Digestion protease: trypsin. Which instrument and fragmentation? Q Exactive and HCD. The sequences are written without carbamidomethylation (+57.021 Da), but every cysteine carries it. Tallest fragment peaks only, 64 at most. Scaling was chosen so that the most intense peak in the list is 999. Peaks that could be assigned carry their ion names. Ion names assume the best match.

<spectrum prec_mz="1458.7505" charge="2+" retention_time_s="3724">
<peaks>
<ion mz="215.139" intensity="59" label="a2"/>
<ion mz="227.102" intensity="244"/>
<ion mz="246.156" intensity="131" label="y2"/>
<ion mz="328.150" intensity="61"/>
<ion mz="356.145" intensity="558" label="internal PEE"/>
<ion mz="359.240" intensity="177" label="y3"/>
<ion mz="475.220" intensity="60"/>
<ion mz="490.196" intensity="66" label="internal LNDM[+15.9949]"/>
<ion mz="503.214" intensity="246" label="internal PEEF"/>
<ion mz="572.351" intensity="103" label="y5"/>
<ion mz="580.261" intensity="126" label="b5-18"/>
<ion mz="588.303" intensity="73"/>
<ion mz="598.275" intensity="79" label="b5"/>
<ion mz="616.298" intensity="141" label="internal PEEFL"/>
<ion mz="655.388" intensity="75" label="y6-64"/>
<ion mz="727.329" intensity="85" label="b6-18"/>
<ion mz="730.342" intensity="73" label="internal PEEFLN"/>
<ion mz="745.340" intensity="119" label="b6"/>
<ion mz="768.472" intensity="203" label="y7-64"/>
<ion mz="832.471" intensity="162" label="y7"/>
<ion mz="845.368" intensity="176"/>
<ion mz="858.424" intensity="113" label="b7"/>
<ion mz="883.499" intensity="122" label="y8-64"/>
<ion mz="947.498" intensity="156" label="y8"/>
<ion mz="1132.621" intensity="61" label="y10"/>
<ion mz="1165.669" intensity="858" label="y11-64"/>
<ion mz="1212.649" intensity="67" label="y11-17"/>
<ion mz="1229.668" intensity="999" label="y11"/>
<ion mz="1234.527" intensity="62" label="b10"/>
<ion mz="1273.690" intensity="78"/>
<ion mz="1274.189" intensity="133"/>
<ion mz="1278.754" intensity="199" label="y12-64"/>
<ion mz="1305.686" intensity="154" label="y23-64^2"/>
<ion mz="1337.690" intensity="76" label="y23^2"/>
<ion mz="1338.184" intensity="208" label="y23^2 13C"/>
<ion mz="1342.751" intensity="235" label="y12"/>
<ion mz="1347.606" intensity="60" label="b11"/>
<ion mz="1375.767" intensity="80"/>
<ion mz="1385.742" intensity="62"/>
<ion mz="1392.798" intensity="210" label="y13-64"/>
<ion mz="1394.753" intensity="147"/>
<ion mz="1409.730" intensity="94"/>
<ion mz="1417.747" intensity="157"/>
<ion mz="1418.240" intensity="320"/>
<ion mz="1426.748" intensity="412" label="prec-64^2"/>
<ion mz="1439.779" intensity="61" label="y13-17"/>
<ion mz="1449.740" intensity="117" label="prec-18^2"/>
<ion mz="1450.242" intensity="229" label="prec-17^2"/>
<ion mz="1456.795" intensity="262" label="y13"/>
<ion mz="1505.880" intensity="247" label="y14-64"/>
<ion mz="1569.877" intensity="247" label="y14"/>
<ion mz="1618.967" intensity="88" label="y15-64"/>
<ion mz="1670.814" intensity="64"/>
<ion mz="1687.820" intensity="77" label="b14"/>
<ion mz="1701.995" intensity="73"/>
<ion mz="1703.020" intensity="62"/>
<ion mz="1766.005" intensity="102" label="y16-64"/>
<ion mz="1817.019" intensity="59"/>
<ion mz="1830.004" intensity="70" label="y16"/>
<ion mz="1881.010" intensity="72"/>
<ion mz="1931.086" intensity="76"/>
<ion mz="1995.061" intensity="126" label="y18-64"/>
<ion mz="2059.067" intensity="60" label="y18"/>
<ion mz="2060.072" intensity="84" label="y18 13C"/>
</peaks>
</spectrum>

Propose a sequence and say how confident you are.
ELPEEFLNDM[+15.9949]ILNLPGKDIM[+15.9949]NVLAR
P(correct): 0.99

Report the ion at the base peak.
m/z 1229.668 = y11; the last 11 residues (PGKDIMNVLAR), charge 1+.

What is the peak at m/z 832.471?
m/z 832.471 is assigned as y7, that is, the last 7 residues (IMNVLAR), charge 1+.

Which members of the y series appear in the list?
y2, y3, y5, y7, y8, y10, y11, y12, y13, y14, y16, y18 and y23.